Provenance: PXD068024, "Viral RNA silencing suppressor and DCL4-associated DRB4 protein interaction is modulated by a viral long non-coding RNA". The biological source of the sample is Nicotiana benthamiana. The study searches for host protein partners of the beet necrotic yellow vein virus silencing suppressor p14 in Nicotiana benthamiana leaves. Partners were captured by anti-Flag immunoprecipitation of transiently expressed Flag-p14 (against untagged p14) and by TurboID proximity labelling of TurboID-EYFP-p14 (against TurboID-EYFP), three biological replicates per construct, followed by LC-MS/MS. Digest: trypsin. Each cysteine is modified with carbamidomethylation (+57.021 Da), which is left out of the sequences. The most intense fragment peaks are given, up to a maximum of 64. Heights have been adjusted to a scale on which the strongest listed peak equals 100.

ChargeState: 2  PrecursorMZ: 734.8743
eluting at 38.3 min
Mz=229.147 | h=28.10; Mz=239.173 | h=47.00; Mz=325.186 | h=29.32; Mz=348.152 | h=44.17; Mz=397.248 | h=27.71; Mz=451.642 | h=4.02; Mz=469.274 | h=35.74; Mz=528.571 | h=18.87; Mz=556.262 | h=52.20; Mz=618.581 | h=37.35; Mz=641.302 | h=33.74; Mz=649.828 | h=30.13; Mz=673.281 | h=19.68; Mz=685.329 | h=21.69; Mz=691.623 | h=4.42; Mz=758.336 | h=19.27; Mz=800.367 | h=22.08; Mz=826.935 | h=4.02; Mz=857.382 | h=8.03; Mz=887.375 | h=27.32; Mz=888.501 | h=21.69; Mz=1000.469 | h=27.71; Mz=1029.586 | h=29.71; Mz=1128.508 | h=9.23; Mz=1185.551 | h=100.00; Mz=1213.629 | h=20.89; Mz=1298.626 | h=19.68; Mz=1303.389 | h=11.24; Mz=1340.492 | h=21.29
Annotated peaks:
y10 1185.551
y9-NH3^2 556.262
int FEA 348.152
b5 469.274
y11-NH3^2 641.302
y11^2 649.828
y8 1000.469
y7 887.375
y6 800.367
y5 685.329
y11 1298.626
Rank 1: AVLGQLSDYFEAR
Match confidence: high
Calculated mass: 1467.7358 Da
Precursor error: -1.2 ppm
Intensity explained: 53%
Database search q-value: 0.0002
Observed mass: 1467.734 Da
Stretches of unproven order: A1-V2, G4-Q5, Y9-R13